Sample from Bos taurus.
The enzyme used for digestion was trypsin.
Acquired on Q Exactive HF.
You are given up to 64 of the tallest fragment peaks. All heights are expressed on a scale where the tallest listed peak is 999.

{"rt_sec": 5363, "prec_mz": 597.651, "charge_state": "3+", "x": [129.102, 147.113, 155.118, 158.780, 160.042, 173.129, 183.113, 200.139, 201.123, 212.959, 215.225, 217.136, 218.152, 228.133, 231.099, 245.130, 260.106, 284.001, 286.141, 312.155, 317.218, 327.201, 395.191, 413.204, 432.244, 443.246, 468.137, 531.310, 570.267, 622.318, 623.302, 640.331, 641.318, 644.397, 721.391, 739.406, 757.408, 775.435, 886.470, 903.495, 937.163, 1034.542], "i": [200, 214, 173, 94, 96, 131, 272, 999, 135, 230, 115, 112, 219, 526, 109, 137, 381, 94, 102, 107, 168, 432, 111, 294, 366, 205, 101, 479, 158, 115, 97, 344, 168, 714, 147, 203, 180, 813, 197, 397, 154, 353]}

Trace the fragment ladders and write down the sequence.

The 3+ precursor at m/z 597.651 corresponds to a neutral mass of 1789.931 Da.

With water plus a proton (19.018) as the starting point, the y ladder from the C-terminus reads:
y1 147.113: +128.095 = K
y2 218.152: +71.039 = A
y3 317.218: +99.066 = V
y4 432.244: +115.026 = D
y5 531.310: +99.066 = V
y6 644.397: +113.087 = L/I
y7 775.435: +131.038 = M
y8 903.495: +128.060 = Q
y9 1034.542: +131.047 = M
Between the last y ion and the whole peptide (MH+): 756.40 = a gap that this step does not resolve

b ions, from the N-terminus, starting at a proton (1.007):
b2 228.133: +227.126 = possibly A + R, or L/I + N, or Q + V
b3 327.201: +99.068 = V
b? 757.408: +430.207 = a gap that this step does not resolve

Combined: (227.126 Da)V(430.207 Da)MQMLVDVAK. These steps give only the mass of each gap. Read L as L or I.

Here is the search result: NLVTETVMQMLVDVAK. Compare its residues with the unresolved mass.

Gap 227.126 -> NL (227.127)
Gap 430.207 -> TETV (430.206)
Peptide mass: 1789.932 Da (calculated).

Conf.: high, 99%
Marked peaks: y1-H2O (129.102); y1 (147.113); a2 (200.139); y2-NH3 (201.123); int ML-CO (217.136); y2 (218.152); b2 (228.133); int TE (231.099); int ML (245.130); int MQ (260.106); int DVA (286.141); y3 (317.218); b3 (327.201); y4 (432.244); y8-H2O^2 (443.246); y5 (531.310); b6-H2O (640.331); b6-NH3 (641.318); y6 (644.397); b7-H2O (739.406); b7 (757.408); y7 (775.435); y8-NH3 (886.470); y8 (903.495); y9 (1034.542)